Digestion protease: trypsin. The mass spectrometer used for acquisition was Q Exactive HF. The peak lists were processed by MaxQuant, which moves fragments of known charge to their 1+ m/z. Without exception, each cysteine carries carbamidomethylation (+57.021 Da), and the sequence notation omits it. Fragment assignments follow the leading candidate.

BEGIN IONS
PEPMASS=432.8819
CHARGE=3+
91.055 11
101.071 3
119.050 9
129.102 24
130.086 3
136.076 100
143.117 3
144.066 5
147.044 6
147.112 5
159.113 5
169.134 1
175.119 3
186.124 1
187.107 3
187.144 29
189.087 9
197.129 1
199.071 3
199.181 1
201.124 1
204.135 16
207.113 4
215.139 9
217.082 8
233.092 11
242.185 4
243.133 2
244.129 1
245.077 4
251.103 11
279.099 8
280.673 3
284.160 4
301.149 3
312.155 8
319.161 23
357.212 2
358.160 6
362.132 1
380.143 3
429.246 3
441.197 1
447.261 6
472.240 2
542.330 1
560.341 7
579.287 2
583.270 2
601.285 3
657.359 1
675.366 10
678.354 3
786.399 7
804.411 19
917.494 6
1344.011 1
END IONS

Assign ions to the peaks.
147.11: y1 +K; 204.14: y2 +G; 319.16: y3 +N(deam); 447.26: y4 +K; 560.34: y5 +L; 280.67: y5²⁺; 675.37: y6 +D; 804.41: y7 +E; 917.49: y8 +L; 279.10: b2 +YD; 380.14: b3 +T; 129.10: y1-H2O; 130.09: y1-NH3; 186.12: y2-H2O; 187.11: y2-NH3; 301.15: y3-H2O; 429.25: y4-H2O; 657.36: y6-H2O; 786.40: y7-H2O; 362.13: b3-H2O; 251.10: a2; 187.14: int(TL-CO); 189.09: int(DT-CO); 197.13: int(TL-H2O); 199.07: int(DT-H2O); 215.14: int(TL); 217.08: int(DT); 242.19: int(LK); 243.13: int(LE); 244.13: int(KN(deam)); 245.08: int(ED); 357.21: int(DLK); 358.16: int(LED); 472.24: int(DLKN(deam)); 136.08: Imm-Y

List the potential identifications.
YDTLEDLKN(deam)GK (0.99)

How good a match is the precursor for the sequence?
The calculated m/z comes out at 432.8821, for an error of -0.5 ppm.

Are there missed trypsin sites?
It contains 1, located after K8.

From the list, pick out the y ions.
y1, y2, y3, y4, y5, y6, y7 and y8.